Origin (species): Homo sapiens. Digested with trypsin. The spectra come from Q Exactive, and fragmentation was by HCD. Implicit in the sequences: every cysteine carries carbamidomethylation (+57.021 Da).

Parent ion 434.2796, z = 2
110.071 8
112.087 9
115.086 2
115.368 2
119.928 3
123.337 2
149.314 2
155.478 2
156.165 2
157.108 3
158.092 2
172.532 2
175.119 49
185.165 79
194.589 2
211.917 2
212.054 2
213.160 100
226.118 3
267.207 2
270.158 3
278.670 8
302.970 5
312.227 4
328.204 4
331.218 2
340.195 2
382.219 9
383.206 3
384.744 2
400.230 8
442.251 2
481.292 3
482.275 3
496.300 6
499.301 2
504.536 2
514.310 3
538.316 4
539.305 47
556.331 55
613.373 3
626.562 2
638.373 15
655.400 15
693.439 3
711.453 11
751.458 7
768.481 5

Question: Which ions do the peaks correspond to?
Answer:
175.119 → y_1
331.218 → y_2
556.331 → y_4
278.670 → y_4²⁺
655.400 → y_5
328.204 → y_5²⁺
768.481 → y_6
384.744 → y_6²⁺
213.160 → b_2
312.227 → b_3
693.439 → b_6
157.108 → y_1-H2O
158.092 → y_1-NH3
442.251 → y_3-NH3
539.305 → y_4-NH3
270.158 → y_4-NH3²⁺
638.373 → y_5-NH3
751.458 → y_6-NH3
185.165 → a_2
226.118 → internal PQ
382.219 → internal PQR
112.087 → R-NH3 immonium

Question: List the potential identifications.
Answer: VLVPQRR
Match probability: 95%